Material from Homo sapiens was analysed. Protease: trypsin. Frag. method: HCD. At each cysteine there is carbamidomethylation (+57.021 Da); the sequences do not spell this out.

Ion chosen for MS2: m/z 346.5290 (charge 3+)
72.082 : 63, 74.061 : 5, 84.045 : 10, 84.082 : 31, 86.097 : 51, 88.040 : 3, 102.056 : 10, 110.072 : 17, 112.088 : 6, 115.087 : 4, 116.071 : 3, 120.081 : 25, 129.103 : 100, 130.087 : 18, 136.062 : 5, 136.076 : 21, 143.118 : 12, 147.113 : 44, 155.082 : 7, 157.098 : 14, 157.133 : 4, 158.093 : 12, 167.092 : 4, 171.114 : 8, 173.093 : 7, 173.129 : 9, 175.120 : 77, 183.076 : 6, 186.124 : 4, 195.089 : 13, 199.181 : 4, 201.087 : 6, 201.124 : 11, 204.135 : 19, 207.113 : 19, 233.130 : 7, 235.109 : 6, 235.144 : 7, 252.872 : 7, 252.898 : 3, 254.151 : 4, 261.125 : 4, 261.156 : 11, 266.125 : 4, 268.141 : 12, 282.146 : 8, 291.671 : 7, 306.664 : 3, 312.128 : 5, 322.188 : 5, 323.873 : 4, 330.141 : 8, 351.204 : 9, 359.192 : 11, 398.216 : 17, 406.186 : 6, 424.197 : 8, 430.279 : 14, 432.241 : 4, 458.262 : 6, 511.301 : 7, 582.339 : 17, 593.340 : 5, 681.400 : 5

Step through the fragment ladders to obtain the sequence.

Neutral mass 1036.565 Da (precursor m/z 346.5290, 3+).

y series | from C-terminus | start H2O + H+ (19.018):
y1 147.113: +128.095 = K
y2 204.135: +57.022 = G
y3 261.156: +57.021 = G
y4 398.216: +137.060 = H
y5 511.301: +113.085 = L/I
y6 582.339: +71.038 = A
y7 681.400: +99.061 = V
MH+ minus the last y ion: 356.17 = a gap of unknown composition

From these steps alone: (356.17 Da)VALHGGK. I and L are not distinguished.

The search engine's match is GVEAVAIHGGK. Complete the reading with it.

356.17 = GVEA (calculated 356.170)
Total: 1036.567 Da calculated, 1036.565 Da from the precursor.

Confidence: 99%
Identified fragments: 147.113 [y1], 74.061 [y1(2+)], 204.135 [y2], 261.156 [y3], 398.216 [y4], 511.301 [y5], 582.339 [y6], 291.671 [y6(2+)], 681.400 [y7], 157.098 [b2], 130.087 [y1-17], 186.124 [y2-18], 432.241 [y9-18(2+)], 129.103 [a2], 143.118 [int(AV-28)], 167.092 [int(HG-28)], 171.114 [int(AV)], 173.093 [int(EA-28)], 183.076 [int(EA-18)], 195.089 [int(HG)], 201.087 [int(EA)], 322.188 [int(AIH)], 72.082 [V immonium], 84.045 [E-18 immonium], 84.082 [K-17 immonium], 86.097 [L/I immonium], 102.056 [E immonium], 110.072 [H immonium]